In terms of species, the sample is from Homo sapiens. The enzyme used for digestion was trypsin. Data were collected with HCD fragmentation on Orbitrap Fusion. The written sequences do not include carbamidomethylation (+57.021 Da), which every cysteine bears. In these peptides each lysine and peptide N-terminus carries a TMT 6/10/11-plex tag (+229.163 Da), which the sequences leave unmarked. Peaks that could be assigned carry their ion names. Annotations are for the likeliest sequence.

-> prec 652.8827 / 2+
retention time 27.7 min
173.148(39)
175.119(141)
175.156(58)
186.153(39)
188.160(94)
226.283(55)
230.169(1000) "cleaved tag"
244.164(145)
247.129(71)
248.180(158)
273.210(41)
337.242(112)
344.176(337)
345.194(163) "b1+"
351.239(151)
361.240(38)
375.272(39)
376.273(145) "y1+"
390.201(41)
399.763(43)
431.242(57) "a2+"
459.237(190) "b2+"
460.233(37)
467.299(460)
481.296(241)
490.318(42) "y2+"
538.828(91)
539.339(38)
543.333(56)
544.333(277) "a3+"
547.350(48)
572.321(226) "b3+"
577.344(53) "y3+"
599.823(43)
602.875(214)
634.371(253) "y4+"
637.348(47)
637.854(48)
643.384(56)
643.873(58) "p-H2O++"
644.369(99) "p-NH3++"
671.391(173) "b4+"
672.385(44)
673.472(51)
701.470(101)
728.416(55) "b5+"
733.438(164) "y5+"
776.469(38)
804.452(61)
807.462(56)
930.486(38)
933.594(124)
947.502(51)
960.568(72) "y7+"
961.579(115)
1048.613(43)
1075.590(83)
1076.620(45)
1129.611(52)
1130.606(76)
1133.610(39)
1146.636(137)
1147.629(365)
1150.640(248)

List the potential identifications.
* DNIVGSNK	0.99

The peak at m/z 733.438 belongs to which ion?
m/z 733.438 = y5+; the last 5 residues (VGSNK), charge 1+.

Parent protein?
Serine/threonine-protein phosphatase 4 regulatory subunit 3B (PPP4R3B, Q5MIZ7), residues 522 to 529.